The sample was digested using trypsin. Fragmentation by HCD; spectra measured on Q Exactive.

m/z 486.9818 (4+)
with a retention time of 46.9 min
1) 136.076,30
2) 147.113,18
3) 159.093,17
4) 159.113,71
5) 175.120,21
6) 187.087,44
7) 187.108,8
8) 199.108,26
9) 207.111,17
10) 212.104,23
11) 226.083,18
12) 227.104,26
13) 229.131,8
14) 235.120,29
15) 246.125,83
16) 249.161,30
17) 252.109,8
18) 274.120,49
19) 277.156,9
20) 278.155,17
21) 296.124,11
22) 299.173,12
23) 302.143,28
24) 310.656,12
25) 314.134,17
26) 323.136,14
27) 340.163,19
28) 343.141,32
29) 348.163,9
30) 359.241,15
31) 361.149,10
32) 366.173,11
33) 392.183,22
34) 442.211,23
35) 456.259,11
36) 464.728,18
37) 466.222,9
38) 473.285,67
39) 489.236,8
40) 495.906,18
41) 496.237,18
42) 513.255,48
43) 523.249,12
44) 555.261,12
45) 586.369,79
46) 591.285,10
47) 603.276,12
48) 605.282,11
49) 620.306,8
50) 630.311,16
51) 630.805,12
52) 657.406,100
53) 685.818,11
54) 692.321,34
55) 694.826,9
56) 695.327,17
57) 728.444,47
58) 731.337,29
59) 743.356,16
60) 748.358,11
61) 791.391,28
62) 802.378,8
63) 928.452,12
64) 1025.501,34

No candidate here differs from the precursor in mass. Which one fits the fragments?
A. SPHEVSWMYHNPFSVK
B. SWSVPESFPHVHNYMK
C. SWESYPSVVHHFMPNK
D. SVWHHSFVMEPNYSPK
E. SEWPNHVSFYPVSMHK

Answer: B (SWSVPESFPHVHNYMK). Matched ions (b and y): 1 for A, 15 for B, 2 for C, 2 for D and 1 for E.

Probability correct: 0.99
Labelled peaks: imm(Y) = 136.076; y1 = 147.113; imm(W) = 159.093; a2 = 246.125; b2 = 274.120; y2 = 278.155; int(PES-H2O) = 296.124; int(PES) = 314.134; b3-H2O = 343.141; b3 = 361.149; b4-H2O = 442.211; y7 2+ = 464.728; y12 3+ = 495.906; y12 3+ isotope = 496.237; y8 2+ = 513.255; y4 = 555.261; y10 2+ = 630.311; y11-H2O 2+ = 685.818; y5 = 692.321; y11 2+ = 694.826; y12 2+ = 743.356; int(PHVHNY) = 748.358; y6 = 791.391; y7 = 928.452; y8 = 1025.501
Probably co-isolated: LYDPNQAALNALR, 3+, precursor 486.93. Ions: y1 = 175.120; b2 = 277.156; y3 = 359.241; b3 = 392.183; y4 = 473.285; b4 = 489.236; y5 = 586.369; b5 = 603.276; y6 = 657.406; y7 = 728.444; b6 = 731.337; b7 = 802.378